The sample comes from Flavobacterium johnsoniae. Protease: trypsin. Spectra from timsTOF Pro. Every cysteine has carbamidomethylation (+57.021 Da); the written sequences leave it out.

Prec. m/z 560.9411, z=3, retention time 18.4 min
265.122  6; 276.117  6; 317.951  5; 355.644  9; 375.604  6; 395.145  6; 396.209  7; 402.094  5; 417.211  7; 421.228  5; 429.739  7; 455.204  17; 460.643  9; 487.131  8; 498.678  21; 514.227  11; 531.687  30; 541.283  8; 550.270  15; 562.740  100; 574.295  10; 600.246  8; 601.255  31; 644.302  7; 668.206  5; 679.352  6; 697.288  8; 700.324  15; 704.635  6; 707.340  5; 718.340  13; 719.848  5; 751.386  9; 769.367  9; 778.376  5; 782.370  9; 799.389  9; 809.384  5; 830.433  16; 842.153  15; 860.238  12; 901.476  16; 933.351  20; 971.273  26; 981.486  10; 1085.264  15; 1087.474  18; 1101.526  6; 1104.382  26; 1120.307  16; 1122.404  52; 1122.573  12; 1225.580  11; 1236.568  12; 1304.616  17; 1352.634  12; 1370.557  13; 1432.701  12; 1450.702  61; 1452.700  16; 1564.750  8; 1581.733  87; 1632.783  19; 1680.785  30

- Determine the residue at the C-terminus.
  Q (glutamine).

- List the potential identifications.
  VMDVHDGKVVSTHEQ, very high

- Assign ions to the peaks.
  276.117 → y2
514.227 → y4
550.270 → y10++
601.255 → y5
697.288 → b6
700.324 → y6
782.370 → y7-NH3
799.389 → y7
981.486 → b9
1432.701 → y13-H2O
1450.702 → y13
1581.733 → y14
1680.785 → precursor

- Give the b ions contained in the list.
  b6 and b9.